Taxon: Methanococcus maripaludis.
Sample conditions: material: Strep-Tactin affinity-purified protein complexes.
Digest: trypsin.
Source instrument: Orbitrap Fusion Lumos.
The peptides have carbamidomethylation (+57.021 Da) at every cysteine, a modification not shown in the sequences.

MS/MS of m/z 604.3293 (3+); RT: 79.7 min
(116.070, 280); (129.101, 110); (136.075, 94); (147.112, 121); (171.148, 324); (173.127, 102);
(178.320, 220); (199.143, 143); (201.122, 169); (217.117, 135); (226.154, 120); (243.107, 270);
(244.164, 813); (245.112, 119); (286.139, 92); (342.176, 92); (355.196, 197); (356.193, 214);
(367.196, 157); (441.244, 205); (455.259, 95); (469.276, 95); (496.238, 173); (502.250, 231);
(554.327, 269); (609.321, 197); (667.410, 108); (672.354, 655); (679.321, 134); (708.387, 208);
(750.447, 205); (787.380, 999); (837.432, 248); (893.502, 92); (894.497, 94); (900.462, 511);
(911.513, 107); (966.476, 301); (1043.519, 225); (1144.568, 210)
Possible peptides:
* VVNQLLTE[Methyl]LDGLEEPK (confidence 0.90)
Mods: methylation on E8
Chemical formula: C80H135N19O28
Monoisotopic mass: 1809.9724 Da
Observed mass: 1809.966 Da
Residues the ladder does not order: N3-Q4, G11-L12
Fragment matches: 129.101 is y1-H2O, 147.112 is y1, 171.148 is a2, 199.143 is b2, 217.117 is internal TE[Methyl]-CO, 226.154 is y2-H2O, 243.107 is internal NQ, 244.164 is y2, 245.112 is internal TE[Methyl], 286.139 is internal LDG, 342.176 is internal VNQ, 355.196 is y3-H2O, 356.193 is internal NQL, 441.244 is b4, 455.259 is internal VNQL, 469.276 is internal NQLL, 502.250 is y4, 554.327 is b5, 667.410 is b6, 672.354 is y6, 750.447 is b7-H2O, 787.380 is y7, 893.502 is b8-H2O, 894.497 is b8-NH3, 900.462 is y8, 911.513 is b8, 1043.519 is y9, 1144.568 is y10